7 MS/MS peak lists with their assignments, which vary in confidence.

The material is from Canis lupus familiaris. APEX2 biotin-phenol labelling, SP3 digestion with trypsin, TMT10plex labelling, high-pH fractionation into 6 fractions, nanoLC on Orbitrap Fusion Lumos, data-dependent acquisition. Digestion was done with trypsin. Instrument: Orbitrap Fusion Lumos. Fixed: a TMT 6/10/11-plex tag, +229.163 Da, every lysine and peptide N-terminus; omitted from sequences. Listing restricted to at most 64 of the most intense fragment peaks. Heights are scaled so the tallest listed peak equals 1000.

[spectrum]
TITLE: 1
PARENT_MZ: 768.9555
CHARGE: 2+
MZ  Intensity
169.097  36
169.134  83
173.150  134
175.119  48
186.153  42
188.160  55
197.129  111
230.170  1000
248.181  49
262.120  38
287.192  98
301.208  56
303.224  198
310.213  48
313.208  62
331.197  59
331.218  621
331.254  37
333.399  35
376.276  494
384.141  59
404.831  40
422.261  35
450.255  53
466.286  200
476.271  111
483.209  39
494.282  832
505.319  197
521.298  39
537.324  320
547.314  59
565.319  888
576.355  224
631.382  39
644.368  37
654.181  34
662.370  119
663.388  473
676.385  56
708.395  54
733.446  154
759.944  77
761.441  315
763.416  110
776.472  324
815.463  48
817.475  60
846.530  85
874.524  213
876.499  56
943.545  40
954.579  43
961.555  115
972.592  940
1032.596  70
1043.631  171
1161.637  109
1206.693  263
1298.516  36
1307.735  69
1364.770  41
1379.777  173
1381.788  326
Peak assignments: 376.28 y1 +K; 505.32 y2 +E; 576.36 y3 +A; 663.39 y4 +S; 776.47 y5 +I; 972.59 y7 +PV; 1043.63 y8 +A; 1206.69 y9 +Y; 331.22 b1 +T; 494.28 b2 +Y; 565.32 b3 +A; 662.37 b4 +P; 761.44 b5 +V; 874.52 b6 +I; 961.56 b7 +S; 1032.60 b8 +A; 1161.64 b9 +E; 954.58 y7-H2O; 476.27 b2-H2O; 547.31 b3-H2O; 943.55 b7-H2O; 303.22 a1; 466.29 a2; 537.32 a3; 733.45 a5; 846.53 a6; 759.94 prec-H2O^2; 169.10 internal AP; 169.13 internal PV-CO; 197.13 internal PV; 310.21 internal PVI; 230.17 whole tag
Candidates: {"TYAPVISAEK": 0.99}
Modified residues: only the fixed ones | Formula: C65[13C]8H119N13[15N]2O20 | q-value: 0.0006

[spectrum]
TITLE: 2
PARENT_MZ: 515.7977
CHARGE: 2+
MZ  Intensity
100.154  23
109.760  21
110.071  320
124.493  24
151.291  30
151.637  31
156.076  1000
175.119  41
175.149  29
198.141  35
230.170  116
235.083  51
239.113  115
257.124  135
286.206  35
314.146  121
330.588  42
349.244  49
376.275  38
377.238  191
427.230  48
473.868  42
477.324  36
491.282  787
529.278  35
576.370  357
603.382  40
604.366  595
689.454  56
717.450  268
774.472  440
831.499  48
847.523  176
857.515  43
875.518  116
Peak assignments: 156.08 y1 +H; 257.12 y2 +T; 314.15 y3 +G; 427.23 y4 +L; 377.24 b1 +F; 491.28 b2 +N; 604.37 b3 +I; 717.45 b4 +L; 774.47 b5 +G; 875.52 b6 +T; 239.11 y2-H2O; 857.52 b6-H2O; 349.24 a1; 576.37 a3; 689.45 a4; 847.52 a6; 110.07 Imm-H; 230.17 whole tag
Candidates: {"FNILGTH": 0.99}
Modified residues: only the fixed ones | Formula: C45[13C]4H76N11[15N]O12 | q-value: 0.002 | Species: Canis lupus

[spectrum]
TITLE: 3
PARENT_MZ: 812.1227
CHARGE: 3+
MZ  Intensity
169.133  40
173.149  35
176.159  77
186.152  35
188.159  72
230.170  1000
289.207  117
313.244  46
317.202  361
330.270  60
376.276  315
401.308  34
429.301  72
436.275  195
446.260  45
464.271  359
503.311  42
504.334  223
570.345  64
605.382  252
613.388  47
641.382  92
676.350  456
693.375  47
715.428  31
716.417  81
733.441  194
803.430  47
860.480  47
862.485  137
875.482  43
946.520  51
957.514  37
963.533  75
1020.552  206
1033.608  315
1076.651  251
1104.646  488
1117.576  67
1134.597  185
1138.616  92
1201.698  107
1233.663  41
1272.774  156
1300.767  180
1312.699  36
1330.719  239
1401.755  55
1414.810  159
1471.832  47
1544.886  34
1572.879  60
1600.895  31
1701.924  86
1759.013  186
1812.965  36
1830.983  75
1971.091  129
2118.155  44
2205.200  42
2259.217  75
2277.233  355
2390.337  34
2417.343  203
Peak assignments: 376.28 y1 +K; 504.33 y2 +Q; 605.38 y3 +T; 733.44 y4 +Q; 862.49 y5 +E; 963.53 y6 +T; 1020.55 y7 +G; 1134.60 y8 +N; 1233.66 y9 +V; 1330.72 y10 +P; 1401.76 y11 +A; 1759.01 y12 +K; 1971.09 y14 +PD; 2118.16 y15 +F; 317.20 b1 +S; 464.27 b2 +F; 676.35 b4 +PD; 1033.61 b5 +K; 1104.65 b6 +A; 1201.70 b7 +P; 1300.77 b8 +V; 1414.81 b9 +N; 1471.83 b10 +G; 1572.88 b11 +T; 1701.92 b12 +E; 715.43 y4-H2O; 716.42 y4-NH3; 1117.58 y8-NH3; 1312.70 y10-H2O; 446.26 b2-H2O; 1812.97 b13-NH3; 289.21 a1; 436.28 a2; 1076.65 a6; 1272.77 a8; 1544.89 a11; 401.31 internal KA-CO; 429.30 internal KA; 570.35 internal PDK; 641.38 internal PDKA; 230.17 whole tag
Candidates: {"SFPDKAPVNGTEQTQK": 0.75}

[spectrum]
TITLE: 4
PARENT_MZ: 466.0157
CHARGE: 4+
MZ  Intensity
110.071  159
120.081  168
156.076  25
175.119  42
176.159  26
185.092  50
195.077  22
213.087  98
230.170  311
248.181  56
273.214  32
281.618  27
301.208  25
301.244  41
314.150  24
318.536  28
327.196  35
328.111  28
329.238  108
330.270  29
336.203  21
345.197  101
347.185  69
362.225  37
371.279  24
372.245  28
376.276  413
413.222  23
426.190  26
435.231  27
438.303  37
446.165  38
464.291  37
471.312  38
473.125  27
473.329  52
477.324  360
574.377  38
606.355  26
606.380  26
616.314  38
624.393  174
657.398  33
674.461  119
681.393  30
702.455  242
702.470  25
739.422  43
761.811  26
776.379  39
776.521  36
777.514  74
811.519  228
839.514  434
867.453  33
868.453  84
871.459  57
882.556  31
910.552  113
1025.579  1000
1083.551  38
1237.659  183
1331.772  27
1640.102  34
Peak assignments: 376.28 y1 +K; 477.32 y2 +T; 624.39 y3 +F; 739.42 y4 +N[Deamidated]; 345.20 b1 +D; 702.46 b2 +K; 839.51 b3 +H; 910.55 b4 +A; 1025.58 b5 +D; 1237.66 b7 +PN[Deamidated]; 413.22 b7^3; 606.38 y3-H2O; 674.46 a2; 811.52 a3; 882.56 a4; 185.09 internal DP-CO; 213.09 internal DP; 681.39 internal KHAD; 110.07 Imm-H; 120.08 Imm-F; 230.17 whole tag
Candidates: {"DKHADPN[Deamidated]FTK": 0.90}
Modified residues: deamidation on N7 | Formula: C75[13C]12H136N17[15N]3O24

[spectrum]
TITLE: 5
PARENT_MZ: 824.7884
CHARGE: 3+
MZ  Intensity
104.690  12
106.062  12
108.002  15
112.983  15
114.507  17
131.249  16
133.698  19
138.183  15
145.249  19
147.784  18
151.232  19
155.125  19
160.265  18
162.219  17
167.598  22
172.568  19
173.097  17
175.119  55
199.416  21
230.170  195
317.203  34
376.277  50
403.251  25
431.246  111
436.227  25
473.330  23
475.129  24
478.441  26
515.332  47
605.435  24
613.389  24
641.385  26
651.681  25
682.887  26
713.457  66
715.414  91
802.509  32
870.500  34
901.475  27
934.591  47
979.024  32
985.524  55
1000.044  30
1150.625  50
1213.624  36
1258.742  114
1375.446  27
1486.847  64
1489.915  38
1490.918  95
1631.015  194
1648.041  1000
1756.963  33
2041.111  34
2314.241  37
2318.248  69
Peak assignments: 175.12 y1 +R; 515.33 y4 +QIV; 715.41 y6 +AE; 901.48 y8 +AD; 1258.74 y9 +K; 1486.85 y11 +LD; 2041.11 y16; 317.20 b1 +S; 431.25 b2 +N; 641.39 b4 +PL; 870.50 b6 +TQ; 985.52 b7 +D; 1213.62 b9 +LD; 1756.96 b12 +KAD; 979.02 b14^2 +AE; 403.25 a2; 613.39 a4; 230.17 whole tag
Candidates: {"SNPLTQDLDKADAEQIVR via the M+1 peak": 0.99}
Modified residues: only the fixed ones | Formula: C100[13C]8H181N27[15N]2O36 | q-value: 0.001 | Species: Canis lupus

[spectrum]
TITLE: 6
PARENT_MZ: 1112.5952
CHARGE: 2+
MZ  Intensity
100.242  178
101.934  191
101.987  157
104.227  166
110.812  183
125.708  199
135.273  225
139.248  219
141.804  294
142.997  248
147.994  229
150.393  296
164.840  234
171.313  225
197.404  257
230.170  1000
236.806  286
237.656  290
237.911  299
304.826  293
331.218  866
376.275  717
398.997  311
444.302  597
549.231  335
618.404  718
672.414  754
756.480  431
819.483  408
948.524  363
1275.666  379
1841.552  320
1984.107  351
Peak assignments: 376.28 y1 +K; 618.40 y3 +LE; 1275.67 y9; 331.22 b1 +T; 444.30 b2 +I; 672.41 b4 +ID; 819.48 b5 +F; 948.52 b6 +E; 230.17 whole tag
Candidates: {"TIIDFEPNETTDLEK via the M+1 peak": 0.99}
Modified residues: only the fixed ones | Formula: C93[13C]8H161N19[15N]2O34 | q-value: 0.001 | Species: Canis lupus

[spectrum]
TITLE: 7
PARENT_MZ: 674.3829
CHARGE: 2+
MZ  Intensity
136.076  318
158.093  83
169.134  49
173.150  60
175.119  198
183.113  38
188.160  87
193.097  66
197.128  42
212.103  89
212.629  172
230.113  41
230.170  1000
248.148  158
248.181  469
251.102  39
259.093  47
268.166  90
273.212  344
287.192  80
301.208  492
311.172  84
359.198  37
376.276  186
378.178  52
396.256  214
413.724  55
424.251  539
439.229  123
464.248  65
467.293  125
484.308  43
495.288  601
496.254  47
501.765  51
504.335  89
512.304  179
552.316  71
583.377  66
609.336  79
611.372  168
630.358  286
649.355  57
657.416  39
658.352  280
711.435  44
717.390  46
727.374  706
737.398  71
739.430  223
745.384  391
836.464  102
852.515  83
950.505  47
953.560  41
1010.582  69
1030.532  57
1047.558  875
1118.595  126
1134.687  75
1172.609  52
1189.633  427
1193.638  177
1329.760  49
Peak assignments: 175.12 y1 +R; 496.25 y4 +TGY; 609.34 y5 +L; 737.40 y6 +Q; 836.46 y7 +V; 950.51 y8 +N; 1047.56 y9 +P; 301.21 b1 +A; 512.30 b3 +PN; 611.37 b4 +V; 739.43 b5 +Q; 852.52 b6 +L; 953.56 b7 +T; 1010.58 b8 +G; 158.09 y1-NH3; 378.18 y3-NH3; 1030.53 y9-NH3; 273.21 a1; 484.31 a3; 583.38 a4; 711.44 a5; 311.17 internal PNV; 439.23 internal PNVQ; 552.32 internal PNVQL; 136.08 Imm-Y; 230.17 whole tag
Candidates: {"APNVQLTGYR": 0.99}
Modified residues: only the fixed ones | Formula: C57[13C]4H99N16[15N]O17 | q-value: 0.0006